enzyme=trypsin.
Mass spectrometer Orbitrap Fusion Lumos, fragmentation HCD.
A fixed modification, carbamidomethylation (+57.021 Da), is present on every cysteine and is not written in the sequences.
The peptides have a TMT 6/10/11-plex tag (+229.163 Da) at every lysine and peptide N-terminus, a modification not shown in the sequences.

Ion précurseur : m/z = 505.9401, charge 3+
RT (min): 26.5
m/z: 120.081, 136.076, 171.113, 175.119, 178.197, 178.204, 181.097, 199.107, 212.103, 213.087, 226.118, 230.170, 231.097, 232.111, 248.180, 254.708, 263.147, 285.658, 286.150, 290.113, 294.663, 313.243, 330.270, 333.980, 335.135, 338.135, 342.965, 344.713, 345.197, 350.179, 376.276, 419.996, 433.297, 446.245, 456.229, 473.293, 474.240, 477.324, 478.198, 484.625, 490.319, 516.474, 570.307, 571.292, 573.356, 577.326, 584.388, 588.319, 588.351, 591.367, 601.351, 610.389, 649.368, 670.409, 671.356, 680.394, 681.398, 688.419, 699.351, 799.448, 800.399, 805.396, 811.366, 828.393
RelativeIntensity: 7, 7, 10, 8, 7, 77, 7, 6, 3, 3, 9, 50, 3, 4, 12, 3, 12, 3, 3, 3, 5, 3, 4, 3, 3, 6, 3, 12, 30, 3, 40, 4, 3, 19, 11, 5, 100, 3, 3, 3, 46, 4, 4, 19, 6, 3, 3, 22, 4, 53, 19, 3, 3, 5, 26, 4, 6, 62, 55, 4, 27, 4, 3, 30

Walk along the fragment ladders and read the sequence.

Taking the precursor at m/z 505.9401 with its charge of 3+, we get a neutral mass of 1514.798 Da.

y-ion ladder, read starting at the C-terminus, from H2O plus a proton (19.018):
y1 376.276: +357.258 = K(+229.16)
y2 490.319: +114.043 = N
y3 591.367: +101.048 = T
y4 688.419: +97.052 = P
Taking the last y ion from MH+ leaves 827.39 = an open gap

b-ion series, N-terminus onward, starting at 1.007 (a proton):
b1 345.197: +344.190 = D with the terminal +229.16
b2 474.240: +129.043 = E
b3 571.292: +97.052 = P
b4 699.351: +128.059 = Q
b5 828.393: +129.042 = E

The peptide assignment is DEPQEPTNK, for which the calculated mass is 1514.798 Da.

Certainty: very high, 99%
Identified fragments:
376.276 → y1
490.319 → y2
591.367 → y3
688.419 → y4
344.713 → y4 2+
345.197 → b1
474.240 → b2
571.292 → b3
699.351 → b4
828.393 → b5
473.293 → y2-NH3
573.356 → y3-H2O
670.409 → y4-H2O
799.448 → y5-H2O
456.229 → b2-H2O
811.366 → b5-NH3
446.245 → a2
671.356 → a4
800.399 → a5
171.113 → internal PT-CO
181.097 → internal PT-H2O
199.107 → internal PT
226.118 → internal PQ
230.170 → intact tag